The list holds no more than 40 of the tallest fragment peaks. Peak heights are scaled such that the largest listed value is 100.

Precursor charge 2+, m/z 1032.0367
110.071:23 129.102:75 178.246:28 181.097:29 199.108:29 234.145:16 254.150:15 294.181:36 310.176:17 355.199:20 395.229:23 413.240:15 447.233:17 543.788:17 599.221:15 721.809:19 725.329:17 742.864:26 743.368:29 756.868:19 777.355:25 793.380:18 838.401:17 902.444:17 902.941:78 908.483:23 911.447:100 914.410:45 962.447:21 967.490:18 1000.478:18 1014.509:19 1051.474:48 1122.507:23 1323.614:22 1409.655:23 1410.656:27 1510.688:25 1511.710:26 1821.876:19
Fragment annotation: 294.181 y2, 447.233 y3, 777.355 y6, 914.410 y7, 1051.474 y8, 1122.507 y9, 1409.655 y12, 1510.688 y13, 1821.876 y16, 911.447 y16++, 129.102 y1-H2O, 902.444 y16-H2O++, 902.941 y16-NH3++, 181.097 internal PT-H2O, 199.108 internal PT, 413.240 internal PTIT, 110.071 immonium H, 1410.656 y12 isotope
Best match: IKPTITSSLAHHESNH[Oxidation]FK
Confidence in the match: likely
Neutral mass: 2062.059 Da

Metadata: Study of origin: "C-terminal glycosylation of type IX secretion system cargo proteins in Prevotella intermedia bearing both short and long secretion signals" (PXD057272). The sample was obtained from Prevotella intermedia ATCC 25611 = DSM 20706. Experimental condition: strain: ATCC 25611; medium: brain-heart infusion and tryptic soy broth with hemin, vitamin K and cysteine; time: 24 h growth. The sample was digested using trypsin. Instrument used: Orbitrap Fusion Lumos.